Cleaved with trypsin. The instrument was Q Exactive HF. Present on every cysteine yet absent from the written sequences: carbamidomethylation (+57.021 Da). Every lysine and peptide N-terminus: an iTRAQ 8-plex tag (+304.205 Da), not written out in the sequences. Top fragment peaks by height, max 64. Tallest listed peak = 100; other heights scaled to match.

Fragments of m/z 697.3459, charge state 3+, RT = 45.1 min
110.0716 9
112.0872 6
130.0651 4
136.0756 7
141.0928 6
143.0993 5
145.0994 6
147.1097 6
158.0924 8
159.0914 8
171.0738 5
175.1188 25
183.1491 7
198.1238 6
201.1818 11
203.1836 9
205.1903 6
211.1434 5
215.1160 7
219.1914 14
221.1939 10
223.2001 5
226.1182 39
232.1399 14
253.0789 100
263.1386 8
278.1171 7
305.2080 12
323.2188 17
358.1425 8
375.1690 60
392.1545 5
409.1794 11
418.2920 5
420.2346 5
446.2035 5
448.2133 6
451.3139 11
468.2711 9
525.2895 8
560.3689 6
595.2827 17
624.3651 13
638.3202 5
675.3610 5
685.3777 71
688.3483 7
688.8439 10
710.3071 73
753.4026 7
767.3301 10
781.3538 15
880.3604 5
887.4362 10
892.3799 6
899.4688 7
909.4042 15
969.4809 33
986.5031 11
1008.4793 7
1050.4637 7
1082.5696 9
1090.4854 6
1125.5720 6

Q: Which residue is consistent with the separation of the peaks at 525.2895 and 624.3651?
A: The gap amounts to 99.0756; the matching residue is valine (V) at residue mass 99.0684.

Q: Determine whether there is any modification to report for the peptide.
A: Modifications to report: none.

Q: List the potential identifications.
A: YGVETDIVQADFSEGR
Confidence: near certain, 99%

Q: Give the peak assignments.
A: y1 175.1188; y2 232.1399; y4 448.2133; y5 595.2827; y6 710.3071; y7 781.3538; y8 909.4042; y9 1008.4793; b1 468.2711; b2 525.2895; b3 624.3651; b4 753.4026; b6 969.4809; b7 1082.5696; y1-NH3 158.0924; y2-NH3 215.1160; y8-NH3 892.3799; y8-H2O(2+) 446.2035; imm R-NH3 112.0872; imm Y 136.0756

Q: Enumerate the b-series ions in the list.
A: b1, b2, b3, b4, b6 and b7.

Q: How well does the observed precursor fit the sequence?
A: Theory gives m/z 697.3496; the error is then -5.4 ppm.